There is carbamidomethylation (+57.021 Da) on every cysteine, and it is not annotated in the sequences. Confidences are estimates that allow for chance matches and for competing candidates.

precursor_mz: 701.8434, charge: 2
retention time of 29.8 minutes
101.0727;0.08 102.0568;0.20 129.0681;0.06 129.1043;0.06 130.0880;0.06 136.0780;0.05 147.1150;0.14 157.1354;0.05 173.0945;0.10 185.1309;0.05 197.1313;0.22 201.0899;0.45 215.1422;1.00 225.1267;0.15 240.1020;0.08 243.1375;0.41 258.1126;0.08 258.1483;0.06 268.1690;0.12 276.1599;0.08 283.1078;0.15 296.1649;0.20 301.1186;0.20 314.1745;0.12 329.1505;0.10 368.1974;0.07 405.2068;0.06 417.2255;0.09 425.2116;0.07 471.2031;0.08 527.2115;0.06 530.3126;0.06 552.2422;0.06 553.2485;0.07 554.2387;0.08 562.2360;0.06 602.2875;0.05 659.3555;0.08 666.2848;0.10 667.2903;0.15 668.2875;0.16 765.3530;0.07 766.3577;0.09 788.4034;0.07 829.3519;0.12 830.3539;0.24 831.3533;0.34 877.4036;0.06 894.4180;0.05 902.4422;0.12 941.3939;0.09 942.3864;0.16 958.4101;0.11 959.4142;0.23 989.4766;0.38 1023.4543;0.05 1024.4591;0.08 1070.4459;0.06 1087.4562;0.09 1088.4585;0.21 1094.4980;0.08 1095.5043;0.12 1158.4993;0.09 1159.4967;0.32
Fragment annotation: 417.2255 [y3]; 530.3126 [y4]; 659.3555 [y5]; 788.4034 [y6]; 902.4422 [y7]; 989.4766 [y8]; 301.1186 [b3]; 283.1078 [b3-H2O]; 102.0568 [a1]; 101.0727 [imm Q]
Leading candidate: EGNISNEEINQR
How sure: near certain, 99%
Mods: none
Chemical formula: C55H91N19O24
Precursor error: +17.0 ppm
Share of listed intensity explained: 16%
Organism: Carnobacterium divergens
Measured neutral mass: 1401.672 Da
Stretches of unproven order: E1-N3, N10-R12
Further peaks fit a co-eluting peptide: ELAEQYNM(+15.99)EEK/2 at m/z 700.31, with 147.1150 [y1]; 243.1375 [b2]; 276.1599 [y2]; 314.1745 [b3]; 552.2422 [y4]; 666.2848 [y5]; 829.3519 [y6]

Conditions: Sample details: material: bacterial cells; medium: meat simulation medium; time: exponential growth phase. Peptides were generated by digestion with trypsin. Note that the data were acquired on Q Exactive HF-X with HCD fragmentation.